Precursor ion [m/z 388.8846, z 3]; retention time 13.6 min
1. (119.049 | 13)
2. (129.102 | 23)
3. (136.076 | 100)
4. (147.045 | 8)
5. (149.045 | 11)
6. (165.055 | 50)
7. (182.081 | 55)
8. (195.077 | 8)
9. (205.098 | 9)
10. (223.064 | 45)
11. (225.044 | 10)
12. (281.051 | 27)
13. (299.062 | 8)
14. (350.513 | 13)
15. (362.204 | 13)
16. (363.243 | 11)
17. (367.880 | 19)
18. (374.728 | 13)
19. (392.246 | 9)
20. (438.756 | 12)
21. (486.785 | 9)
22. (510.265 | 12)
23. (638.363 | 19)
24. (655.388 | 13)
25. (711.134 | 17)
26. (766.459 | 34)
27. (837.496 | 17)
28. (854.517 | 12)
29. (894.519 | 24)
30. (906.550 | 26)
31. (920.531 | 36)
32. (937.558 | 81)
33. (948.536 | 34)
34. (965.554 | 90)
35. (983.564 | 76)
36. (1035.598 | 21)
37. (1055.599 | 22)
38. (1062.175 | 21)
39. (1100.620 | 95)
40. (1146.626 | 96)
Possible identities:
  EELRKKQAY	90%
PTMs: none
Monoisotopic mass: 1163.6299 Da
Cleavages seen: 3 of 8
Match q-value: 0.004
Source protein: Angiomotin-like protein 2 (AMOTL2, Q9Y2J4)
Location: 474-482
Observed mass: 1163.632 Da
Assigned peaks:
136.076: immonium Y
182.081: y1
510.265: b4-18
638.363: b5-18
766.459: b6-18
894.519: b7-18
906.550: y7
965.554: b8-18
983.564: b8
1035.598: y8

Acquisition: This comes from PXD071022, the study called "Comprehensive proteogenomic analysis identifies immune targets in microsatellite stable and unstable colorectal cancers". The sample was prepared from Homo sapiens. The sample: material: primary tumor tissue (colon); clinical group: colorectal signet ring cell carcinoma; extract: HLA class I peptides (W6/32 immunoprecipitation). No protease was used to prepare these peptides. Spectra from Orbitrap Ascend.